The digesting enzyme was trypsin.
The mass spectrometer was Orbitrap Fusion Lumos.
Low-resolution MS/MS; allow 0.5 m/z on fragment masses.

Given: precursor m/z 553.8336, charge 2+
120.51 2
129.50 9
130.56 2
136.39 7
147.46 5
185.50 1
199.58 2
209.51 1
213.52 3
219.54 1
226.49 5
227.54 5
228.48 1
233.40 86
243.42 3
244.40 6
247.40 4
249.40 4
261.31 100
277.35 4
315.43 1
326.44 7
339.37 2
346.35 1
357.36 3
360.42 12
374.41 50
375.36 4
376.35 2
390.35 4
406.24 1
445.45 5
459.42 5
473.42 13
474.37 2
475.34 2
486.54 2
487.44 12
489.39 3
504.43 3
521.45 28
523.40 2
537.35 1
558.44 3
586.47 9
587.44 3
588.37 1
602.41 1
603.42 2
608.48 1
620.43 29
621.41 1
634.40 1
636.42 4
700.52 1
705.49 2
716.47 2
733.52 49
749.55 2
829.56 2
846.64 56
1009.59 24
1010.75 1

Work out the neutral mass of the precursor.
Result 1105.653 Da; calc: (m/z − 1.00728) × 2.

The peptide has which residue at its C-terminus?
Lysine, written K.

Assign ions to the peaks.
a2 (233.40), y2 (244.40), b2 (261.31), y3 (357.36), b3 (374.41), b3 iso1 (375.36), b4-NH3 (504.43), b4 (521.45), y6 (586.47), y6 iso1 (587.44), y7 (733.52), y8 (846.64)

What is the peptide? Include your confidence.
FIIFTAGIPK
P(correct): 0.99